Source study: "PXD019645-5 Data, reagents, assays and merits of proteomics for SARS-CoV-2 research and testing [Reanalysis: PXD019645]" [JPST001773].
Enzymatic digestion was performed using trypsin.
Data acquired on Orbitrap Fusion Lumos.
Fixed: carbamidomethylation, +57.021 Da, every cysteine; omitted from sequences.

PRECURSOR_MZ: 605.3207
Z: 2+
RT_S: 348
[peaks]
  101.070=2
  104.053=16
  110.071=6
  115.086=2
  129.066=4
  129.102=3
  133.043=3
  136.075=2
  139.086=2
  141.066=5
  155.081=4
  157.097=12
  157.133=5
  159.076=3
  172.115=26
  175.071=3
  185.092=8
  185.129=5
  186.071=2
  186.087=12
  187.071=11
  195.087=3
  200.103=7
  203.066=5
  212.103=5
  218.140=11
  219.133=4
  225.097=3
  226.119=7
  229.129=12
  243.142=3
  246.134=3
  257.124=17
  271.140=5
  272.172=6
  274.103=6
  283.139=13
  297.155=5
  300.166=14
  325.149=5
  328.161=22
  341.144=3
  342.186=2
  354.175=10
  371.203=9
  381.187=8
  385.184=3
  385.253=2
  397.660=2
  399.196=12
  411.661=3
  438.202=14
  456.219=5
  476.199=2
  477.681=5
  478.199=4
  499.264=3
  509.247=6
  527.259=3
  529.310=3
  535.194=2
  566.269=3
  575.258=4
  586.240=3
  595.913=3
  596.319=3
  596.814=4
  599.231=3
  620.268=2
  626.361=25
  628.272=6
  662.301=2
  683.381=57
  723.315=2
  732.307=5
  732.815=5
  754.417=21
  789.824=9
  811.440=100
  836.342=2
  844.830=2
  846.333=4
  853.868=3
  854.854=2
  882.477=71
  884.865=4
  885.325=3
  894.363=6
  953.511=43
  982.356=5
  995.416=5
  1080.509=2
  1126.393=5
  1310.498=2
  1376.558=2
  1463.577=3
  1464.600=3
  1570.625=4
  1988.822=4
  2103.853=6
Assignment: GAGAAAGAGPGSLPR [very strong]
Monoisotopic mass: 1208.6262 Da
Precursor neutral mass: 1208.627 Da
Explained peaks:
101.07 → a_2
129.07 → b_2
155.08 → int(GP)
186.09 → b_3
200.10 → int(AGA)
212.10 → int(GPG)
226.12 → int(AGP)
229.13 → a_4
257.12 → b_4
271.14 → int(AGAA)
272.17 → y_2
283.14 → int(GAGP)
300.17 → a_5
328.16 → b_5
371.20 → a_6
381.19 → b_6-H2O
385.25 → y_3
399.20 → b_6
456.22 → b_7
499.26 → a_8
509.25 → b_8-H2O
527.26 → b_8
529.31 → y_5
566.27 → b_9-H2O
596.32 → precursor-H2O++
626.36 → y_6
683.38 → y_7
754.42 → y_8
811.44 → y_9
882.48 → y_10
953.51 → y_11